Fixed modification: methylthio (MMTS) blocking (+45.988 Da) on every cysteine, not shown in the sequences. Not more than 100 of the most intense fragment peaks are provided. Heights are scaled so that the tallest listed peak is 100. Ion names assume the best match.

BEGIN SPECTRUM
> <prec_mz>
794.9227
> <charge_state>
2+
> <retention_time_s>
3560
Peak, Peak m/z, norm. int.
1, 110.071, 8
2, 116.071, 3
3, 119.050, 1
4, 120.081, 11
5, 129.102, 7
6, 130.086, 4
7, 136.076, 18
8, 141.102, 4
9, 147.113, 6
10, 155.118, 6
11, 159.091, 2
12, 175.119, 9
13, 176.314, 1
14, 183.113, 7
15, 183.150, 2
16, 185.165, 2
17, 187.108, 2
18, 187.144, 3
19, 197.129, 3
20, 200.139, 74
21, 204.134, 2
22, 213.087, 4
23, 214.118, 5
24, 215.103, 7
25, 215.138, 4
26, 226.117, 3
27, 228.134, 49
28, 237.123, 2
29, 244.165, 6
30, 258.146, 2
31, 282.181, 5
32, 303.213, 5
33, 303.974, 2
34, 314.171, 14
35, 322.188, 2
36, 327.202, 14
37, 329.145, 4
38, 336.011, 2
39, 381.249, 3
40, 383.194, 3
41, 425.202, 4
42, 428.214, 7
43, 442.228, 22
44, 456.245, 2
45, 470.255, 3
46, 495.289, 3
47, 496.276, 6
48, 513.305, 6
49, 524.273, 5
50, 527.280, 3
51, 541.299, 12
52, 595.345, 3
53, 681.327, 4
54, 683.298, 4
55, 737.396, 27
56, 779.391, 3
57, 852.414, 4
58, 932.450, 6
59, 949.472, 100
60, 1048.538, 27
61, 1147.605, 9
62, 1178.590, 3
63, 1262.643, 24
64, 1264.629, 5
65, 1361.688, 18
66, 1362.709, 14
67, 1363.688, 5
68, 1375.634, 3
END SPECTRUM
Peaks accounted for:
immonium F: 120.08
y1: 175.12
internal VD-CO: 187.11
internal VP: 197.13
a2: 200.14
internal PD: 213.09
internal VD: 215.10
b2: 228.13
internal LGS: 258.15
internal VDV: 314.17
y2: 322.19
b3: 327.20
b4-NH3: 425.20
b4: 442.23
a5: 513.31
b5-NH3: 524.27
b5: 541.30
y7: 737.40
y8: 852.41
y9-NH3: 932.45
y9: 949.47
y10: 1048.54
y11: 1147.61
y12: 1262.64
y13: 1361.69
Assignment: NIVDVVPDTGLGSFR, confident
Modified residues: none; Calculated monoisotopic mass: 1587.8257 Da; Error: +3.3 ppm; Matched intensity: 71%; Species: Diaphorina citri

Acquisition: The analysed material came from Diaphorina citri. The study compares protein profiles of blue and non-blue (gray and yellow) color morphs of the Asian citrus psyllid, which differ in flight capacity and in how efficiently they transmit the Huanglongbing-associated bacterium. It also asks how infection with that bacterium changes the abundance of immunity-related proteins in each morph. Enzyme: trypsin. Instrument = Q Exactive.